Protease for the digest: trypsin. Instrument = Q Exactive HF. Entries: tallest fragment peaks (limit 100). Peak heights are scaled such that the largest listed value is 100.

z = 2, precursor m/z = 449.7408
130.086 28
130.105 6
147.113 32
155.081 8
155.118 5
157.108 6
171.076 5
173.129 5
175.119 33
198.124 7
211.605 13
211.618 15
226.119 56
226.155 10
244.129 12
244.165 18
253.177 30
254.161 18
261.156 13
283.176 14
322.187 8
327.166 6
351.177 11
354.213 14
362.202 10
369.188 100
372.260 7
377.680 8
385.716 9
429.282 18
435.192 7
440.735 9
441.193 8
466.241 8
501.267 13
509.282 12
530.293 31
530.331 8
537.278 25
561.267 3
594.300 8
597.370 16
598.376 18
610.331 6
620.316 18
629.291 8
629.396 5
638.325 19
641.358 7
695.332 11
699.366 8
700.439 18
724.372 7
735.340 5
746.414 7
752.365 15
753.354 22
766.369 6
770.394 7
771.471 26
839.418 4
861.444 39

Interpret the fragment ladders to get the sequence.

The precursor has m/z 449.7408 and charge 2+, which gives a neutral mass of 897.467 Da.

Take water plus a proton (19.018) as the start and read the y series from the C-terminus:
y1 147.113: +128.095 = K
y2 261.156: +114.043 = N
y3 362.202: +101.046 = T
y5 530.293: +168.091 = tentatively A + P, order unknown
Mass difference, last y ion to MH+: 368.18 = unidentified residues

We read the b series from the N-terminus, starting from a proton (1.007):
b2 254.161: +253.154 = tentatively P + R, order unknown
b3 369.188: +115.027 = D
b4 466.241: +97.053 = P
b5 537.278: +71.037 = A
b6 638.325: +101.047 = T
b7 752.365: +114.040 = N
Subtracting water and the last b ion from MH+: 128.10 = K

That gives (253.154 Da)DPATNK; these steps do not settle the rest.

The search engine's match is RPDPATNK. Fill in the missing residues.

RP weighs 253.154, for the gap of 253.154.
Its calculated mass is 897.467 Da, and the precursor gives 897.467.

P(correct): 99%
Labelled peaks:
369.188 b3
147.113 y1
530.293 y5
130.086 y1-NH3
537.278 b5
638.325 b6
620.316 b6-H2O
254.161 b2
752.365 b7
261.156 y2
244.129 y2-NH3
509.282 a5
351.177 b3-H2O
362.202 y3
440.735 parent-H2O(2+)
466.241 b4
724.372 a7
610.331 a6
735.340 b7-NH3